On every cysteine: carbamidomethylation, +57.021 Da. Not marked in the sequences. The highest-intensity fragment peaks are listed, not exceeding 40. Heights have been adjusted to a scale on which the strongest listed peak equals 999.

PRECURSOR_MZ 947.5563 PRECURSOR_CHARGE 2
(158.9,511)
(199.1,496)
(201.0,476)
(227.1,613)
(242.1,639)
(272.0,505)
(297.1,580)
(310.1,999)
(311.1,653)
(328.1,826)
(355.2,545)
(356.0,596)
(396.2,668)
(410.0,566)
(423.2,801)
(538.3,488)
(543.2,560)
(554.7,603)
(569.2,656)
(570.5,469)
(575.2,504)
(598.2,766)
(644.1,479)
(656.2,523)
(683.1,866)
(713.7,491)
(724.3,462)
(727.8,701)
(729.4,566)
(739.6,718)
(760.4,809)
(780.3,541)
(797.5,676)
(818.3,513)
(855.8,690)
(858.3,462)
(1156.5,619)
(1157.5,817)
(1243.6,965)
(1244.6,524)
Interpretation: LLTLPISGPLEGVTWLGK (very likely)
Modifications: none
Monoisotopic mass: 1893.0975 Da
Matched intensity: 31%
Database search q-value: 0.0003
Protein's organism: Trichodesmium erythraeum
Peaks accounted for: 158.9 is immonium W | 199.1 is a2 | 227.1 is b2 | 310.1 is b3-18 | 328.1 is b3 | 423.2 is b4-18 | 538.3 is b5 | 760.4 is y7 | 1156.5 is y11 | 1243.6 is y12 | 1244.6 is y12 iso1

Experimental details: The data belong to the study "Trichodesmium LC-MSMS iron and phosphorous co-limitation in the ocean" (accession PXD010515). Sampled organism(s): Trichodesmium erythraeum IMS101. The sample: strain: IMS101. The proteins were cleaved with trypsin. Mass spectrometer used: Orbitrap Fusion. Expect fragment mass errors of up to 0.5 m/z.